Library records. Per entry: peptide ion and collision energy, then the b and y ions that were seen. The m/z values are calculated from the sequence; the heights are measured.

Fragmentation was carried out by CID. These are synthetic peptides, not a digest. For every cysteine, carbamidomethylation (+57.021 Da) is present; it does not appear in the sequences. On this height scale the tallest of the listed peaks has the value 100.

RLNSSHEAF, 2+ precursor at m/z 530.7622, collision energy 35
166.09|3%(y1) 237.12|2%(y2) 339.15|3%(y6(2+)) 348.18|14%(b6(2+)) 366.17|2%(y3) 412.70|74%(b7(2+)) 448.22|100%(b8(2+)) 471.27|1%(b4)
503.22|2%(y4) 558.30|5%(b5) 695.36|13%(b6) 824.40|4%(b7)

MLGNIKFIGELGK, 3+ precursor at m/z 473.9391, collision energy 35
204.13|1%(y2) 245.13|11%(b2) 302.15|3%(b3) 308.69|4%(y6(2+)) 317.22|2%(y3) 329.19|4%(b6(2+)) 382.22|4%(y7(2+)) 402.73|2%(b7(2+))
416.20|2%(b4) 446.26|6%(y4) 459.27|10%(b8(2+)) 502.81|1%(y9(2+)) 503.28|68%(y5) 559.83|2%(y10(2+)) 588.34|100%(y11(2+)) 616.37|10%(y6)
644.88|35%(y12(2+)) 657.38|3%(b6) 763.43|7%(y7) 804.44|5%(b7)

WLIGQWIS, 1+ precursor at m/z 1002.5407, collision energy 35
300.17|3%(b2) 405.21|2%(y3) 413.25|4%(b3) 470.28|2%(b4) 533.27|1%(y4) 590.29|3%(y5) 598.33|36%(b5) 703.38|17%(y6)
784.41|63%(b6) 897.50|100%(b7)

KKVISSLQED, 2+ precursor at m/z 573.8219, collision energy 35
257.20|6%(b2) 263.09|7%(y2) 356.27|9%(b3) 391.15|8%(y3) 442.78|10%(b8(2+)) 469.35|27%(b4) 504.23|6%(y4) 507.30|100%(b9(2+))
509.77|5%(y9(2+)) 556.38|59%(b5) 591.26|4%(y5) 643.41|7%(b6) 678.29|23%(y6) 756.50|21%(b7) 791.38|10%(y7) 884.56|42%(b8)
890.45|5%(y8) 1013.60|1%(b9) 1018.54|9%(y9)

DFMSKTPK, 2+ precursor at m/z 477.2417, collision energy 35
147.11|6%(y1) 244.17|19%(y2) 263.10|43%(b2) 345.21|23%(y3) 346.19|29%(y6(2+)) 394.14|11%(b3) 404.19|3%(b7(2+)) 419.73|94%(y7(2+))
481.18|3%(b4) 560.34|77%(y5) 609.27|9%(b5) 691.38|100%(y6) 710.32|17%(b6) 807.37|9%(b7)

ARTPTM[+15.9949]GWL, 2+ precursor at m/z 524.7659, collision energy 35
228.15|4%(b2) 318.18|2%(y2) 329.19|3%(b3) 375.20|3%(y3) 459.22|100%(b8(2+)) 674.33|9%(b6) 720.34|3%(y6) 731.35|6%(b7)
821.39|7%(y7) 917.43|12%(b8)